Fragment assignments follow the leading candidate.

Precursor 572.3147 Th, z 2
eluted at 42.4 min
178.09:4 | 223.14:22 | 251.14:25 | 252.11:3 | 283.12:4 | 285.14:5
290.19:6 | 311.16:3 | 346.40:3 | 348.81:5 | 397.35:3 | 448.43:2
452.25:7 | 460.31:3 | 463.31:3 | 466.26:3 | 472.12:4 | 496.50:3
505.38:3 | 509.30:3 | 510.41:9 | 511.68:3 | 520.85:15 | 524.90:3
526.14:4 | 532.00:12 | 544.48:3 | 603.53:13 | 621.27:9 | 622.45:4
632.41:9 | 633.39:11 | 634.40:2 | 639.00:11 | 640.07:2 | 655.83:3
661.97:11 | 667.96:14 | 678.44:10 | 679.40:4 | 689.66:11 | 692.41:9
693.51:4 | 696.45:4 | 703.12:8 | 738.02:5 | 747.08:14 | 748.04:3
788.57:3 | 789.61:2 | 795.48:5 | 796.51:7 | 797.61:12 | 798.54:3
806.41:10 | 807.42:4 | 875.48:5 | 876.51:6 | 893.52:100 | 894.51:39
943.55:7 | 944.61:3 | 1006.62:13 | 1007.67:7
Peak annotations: y3 +YNR at 452.25; y5 +IL at 678.44; y6 +Q at 806.41; y7 +S at 893.52; y8 +I at 1006.62; b2 +HI at 251.14; b4 +SQ at 466.26; b6 +IL at 692.41; y7-H2O at 875.48; y7-NH3 at 876.51; a2 at 223.14; y5 isotope at 679.40; b6 isotope at 693.51; y6 isotope at 807.42; y7 isotope at 894.51; y8 isotope at 1007.67
Leading candidate: HISQILYNR [99%]
Formula: C51H82N16O14
Monoisotopic mass: 1142.6196 Da
Precursor error: -4.2 ppm
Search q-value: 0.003
Protein match: Hypoxanthine phosphoribosyltransferase (hpt, Q601T4)
Organism: Mesomycoplasma hyopneumoniae
Precursor neutral mass: 1142.615 Da
Residues the ladder does not order: Y7-R9

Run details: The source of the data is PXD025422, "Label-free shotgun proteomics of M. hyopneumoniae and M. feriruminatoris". Species listed for the study: Mesomycoplasma hyopneumoniae 232 and Mycoplasma feriruminatoris. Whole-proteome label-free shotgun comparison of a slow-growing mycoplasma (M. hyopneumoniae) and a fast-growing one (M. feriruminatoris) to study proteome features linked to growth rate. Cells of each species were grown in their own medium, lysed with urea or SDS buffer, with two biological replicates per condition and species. Experimental condition: strain: 232; material: cells; medium: Hayflick medium without glucose with 0.5% sodium pyruvate; time: 48 h growth. Enzyme used for proteolysis: trypsin. The fragmentation method was CID, and the measurements were made on LTQ Orbitrap Velos. Fragment masses are of low resolution, good to about 0.5 m/z.